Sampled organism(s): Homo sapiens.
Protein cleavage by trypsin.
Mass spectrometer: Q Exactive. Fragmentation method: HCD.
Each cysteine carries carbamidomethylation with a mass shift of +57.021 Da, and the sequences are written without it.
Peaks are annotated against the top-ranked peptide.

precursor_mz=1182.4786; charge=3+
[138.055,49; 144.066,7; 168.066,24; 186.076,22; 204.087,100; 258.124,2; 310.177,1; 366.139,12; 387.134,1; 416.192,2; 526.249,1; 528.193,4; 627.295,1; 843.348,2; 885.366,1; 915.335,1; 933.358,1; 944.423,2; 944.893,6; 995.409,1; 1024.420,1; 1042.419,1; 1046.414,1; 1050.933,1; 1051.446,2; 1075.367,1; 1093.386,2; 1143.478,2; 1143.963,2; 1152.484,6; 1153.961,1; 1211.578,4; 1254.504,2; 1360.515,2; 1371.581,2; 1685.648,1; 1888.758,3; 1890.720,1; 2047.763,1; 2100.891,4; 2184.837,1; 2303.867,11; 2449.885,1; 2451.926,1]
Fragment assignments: 310.177 [y2 +YK], 526.249 [y4 +SE], 627.295 [y5 +T], 843.348 [y14++], 258.124 [b2 +AW], 416.192 [b4 +GT], 933.358 [b8], 1093.386 [b9 +C], 885.366 [y15-NH3++], 915.335 [b8-H2O], 1075.367 [b9-H2O], 138.055 [HexNAc fragment], 144.066 [HexNAc fragment], 168.066 [HexNAc-2H2O], 186.076 [HexNAc-H2O], 204.087 [HexNAc], 366.139 [HexHexNAc], 528.193 [Hex2HexNAc], 1050.933 [Y0++], 1152.484 [Y1++], 2100.891 [Y0], 387.134 [internal PCE]
Candidate: AWGTPCEMCPAVNTSEYK plus an N-glycan near 1445 Da; its composition is open
Chance of being right: 0.90
Measured neutral mass: 3544.414 Da